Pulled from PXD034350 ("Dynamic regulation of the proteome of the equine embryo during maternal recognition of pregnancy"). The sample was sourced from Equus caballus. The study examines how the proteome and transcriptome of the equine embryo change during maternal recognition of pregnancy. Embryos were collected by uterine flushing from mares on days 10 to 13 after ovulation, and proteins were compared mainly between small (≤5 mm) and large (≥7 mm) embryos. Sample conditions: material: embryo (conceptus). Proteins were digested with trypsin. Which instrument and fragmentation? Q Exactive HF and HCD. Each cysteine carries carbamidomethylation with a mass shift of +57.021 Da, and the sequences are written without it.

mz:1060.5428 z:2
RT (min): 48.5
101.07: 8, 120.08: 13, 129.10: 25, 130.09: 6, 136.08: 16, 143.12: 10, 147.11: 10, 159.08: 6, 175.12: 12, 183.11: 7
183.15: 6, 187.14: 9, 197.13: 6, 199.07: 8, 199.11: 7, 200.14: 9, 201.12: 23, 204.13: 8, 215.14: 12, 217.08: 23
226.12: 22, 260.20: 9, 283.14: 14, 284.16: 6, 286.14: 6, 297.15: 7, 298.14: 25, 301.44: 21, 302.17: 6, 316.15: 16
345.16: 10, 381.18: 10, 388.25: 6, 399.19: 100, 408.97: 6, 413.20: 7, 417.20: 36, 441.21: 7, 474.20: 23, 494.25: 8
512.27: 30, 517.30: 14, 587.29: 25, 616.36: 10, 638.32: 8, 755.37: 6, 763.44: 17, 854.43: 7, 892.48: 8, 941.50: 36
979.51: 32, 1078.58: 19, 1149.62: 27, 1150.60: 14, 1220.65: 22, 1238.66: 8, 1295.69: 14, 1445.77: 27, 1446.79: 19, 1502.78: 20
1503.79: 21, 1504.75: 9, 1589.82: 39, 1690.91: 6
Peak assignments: 147.11 = y1 +K, 260.20 = y2 +L, 388.25 = y3 +Q, 517.30 = y4 +E, 616.36 = y5 +V, 763.44 = y6 +F, 892.48 = y7 +E, 979.51 = y8 +S, 1078.58 = y9 +V, 1149.62 = y10 +A, 1220.65 = y11 +A, 1445.77 = y13 +PQ, 1502.78 = y14 +G, 1589.82 = y15 +S, 217.08 = b2 +DT, 316.15 = b3 +V, 417.20 = b4 +T, 129.10 = y1-H2O, 130.09 = y1-NH3, 199.07 = b2-H2O, 298.14 = b3-H2O, 399.19 = b4-H2O, 512.27 = b5-H2O, 183.11 = internal TV-H2O, 187.14 = internal TI-CO, 197.13 = internal TI-H2O, 201.12 = internal TV, 215.14 = internal TI, 226.12 = internal PQ, 283.14 = internal GPQ, 284.16 = internal TVT-H2O, 297.15 = internal PQA, 302.17 = internal TVT, 101.07 = immonium Q, 120.08 = immonium F, 1503.79 = y14 isotope
Proposed sequence: DTVTISGPQAAVSEFVEQLK via the M+1 peak (90%)
Modifications: none | Elemental formula: C93H151N23O33 | Matched intensity: 68% | Bond coverage: 17 of 19 | Organism: Equus caballus | Observed mass: 2119.071 Da (M+1 peak) | Stretches of unproven order: D1-T2, P8-Q9